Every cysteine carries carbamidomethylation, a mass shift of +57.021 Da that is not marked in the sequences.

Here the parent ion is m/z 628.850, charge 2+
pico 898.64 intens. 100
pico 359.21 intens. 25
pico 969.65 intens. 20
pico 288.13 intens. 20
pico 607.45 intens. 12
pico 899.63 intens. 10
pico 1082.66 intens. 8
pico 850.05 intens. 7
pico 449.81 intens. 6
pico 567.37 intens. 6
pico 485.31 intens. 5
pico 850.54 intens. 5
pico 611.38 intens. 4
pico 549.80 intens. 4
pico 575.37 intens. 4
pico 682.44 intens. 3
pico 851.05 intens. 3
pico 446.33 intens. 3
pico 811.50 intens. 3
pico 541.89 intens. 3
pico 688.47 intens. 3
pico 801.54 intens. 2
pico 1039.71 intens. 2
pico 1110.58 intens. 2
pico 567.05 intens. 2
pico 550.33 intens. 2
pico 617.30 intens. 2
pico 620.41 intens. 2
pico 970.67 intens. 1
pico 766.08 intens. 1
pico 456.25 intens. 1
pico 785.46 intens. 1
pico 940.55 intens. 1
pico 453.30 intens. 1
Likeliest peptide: [Carbamyl]-MIAPILEEVAK (very likely)
Elemental formula: C56H97N13O17S | Monoisotopic mass: 1255.6846 Da | Matched intensity: 81% | Backbone bonds with an ion: 10 of 10 | From protein: Thioredoxin (BAE27_12765, A0A1E7YK87) | Organism: Acidithiobacillus caldus | Precursor neutral mass: 1255.685 Da
Explained peaks: 446.33 y4, 575.37 y5, 688.47 y6, 801.54 y7, 898.64 y8, 449.81 y8^2, 969.65 y9, 485.31 y9^2, 1082.66 y10, 541.89 y10^2, 288.13 b2, 359.21 b3, 456.25 b4, 682.44 b6, 811.50 b7, 940.55 b8, 1039.71 b9, 1110.58 b10, 899.63 y8 13C, 970.67 y9 13C

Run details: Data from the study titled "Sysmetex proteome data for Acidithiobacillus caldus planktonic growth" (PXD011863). Derived from Acidithiobacillus caldus. Sample details: material: planktonic cells. Protease for the digest: trypsin. The measurements were made on LTQ Orbitrap Elite. Expect fragment mass errors of up to 0.5 m/z.